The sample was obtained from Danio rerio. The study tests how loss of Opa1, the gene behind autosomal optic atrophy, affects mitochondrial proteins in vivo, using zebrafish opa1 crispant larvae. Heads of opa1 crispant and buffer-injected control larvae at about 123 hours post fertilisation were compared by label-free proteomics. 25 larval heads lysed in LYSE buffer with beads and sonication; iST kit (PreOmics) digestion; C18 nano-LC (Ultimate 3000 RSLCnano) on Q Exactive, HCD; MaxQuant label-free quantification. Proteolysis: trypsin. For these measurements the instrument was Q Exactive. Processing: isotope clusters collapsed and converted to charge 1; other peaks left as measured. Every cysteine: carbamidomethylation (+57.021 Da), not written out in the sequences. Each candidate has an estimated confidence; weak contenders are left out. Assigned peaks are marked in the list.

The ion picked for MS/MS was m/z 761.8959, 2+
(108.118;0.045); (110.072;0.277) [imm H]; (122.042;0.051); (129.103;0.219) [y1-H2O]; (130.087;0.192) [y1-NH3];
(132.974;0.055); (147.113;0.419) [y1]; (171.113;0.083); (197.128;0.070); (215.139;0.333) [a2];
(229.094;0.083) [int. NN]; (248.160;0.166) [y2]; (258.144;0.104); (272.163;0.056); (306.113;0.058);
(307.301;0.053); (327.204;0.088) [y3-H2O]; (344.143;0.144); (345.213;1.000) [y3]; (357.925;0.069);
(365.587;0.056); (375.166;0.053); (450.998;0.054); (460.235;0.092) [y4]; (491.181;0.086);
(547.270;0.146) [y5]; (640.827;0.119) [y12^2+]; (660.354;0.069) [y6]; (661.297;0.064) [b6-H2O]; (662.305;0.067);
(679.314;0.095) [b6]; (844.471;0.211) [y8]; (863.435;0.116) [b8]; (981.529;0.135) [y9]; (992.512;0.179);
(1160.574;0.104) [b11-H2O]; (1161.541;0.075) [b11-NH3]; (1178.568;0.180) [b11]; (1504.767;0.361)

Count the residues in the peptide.
Residue count: 14.

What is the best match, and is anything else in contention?
EINNAHAILSDPTK
Probability correct: 0.99

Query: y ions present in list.
y1, y2, y3, y4, y5, y6, y8, y9 and y12.

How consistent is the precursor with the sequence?
Calc. m/z 761.8966, error -1.0 ppm.

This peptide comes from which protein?
DnaJ homolog subfamily C member 5 (dnajc5ab, E7FF34), residues 60 to 73.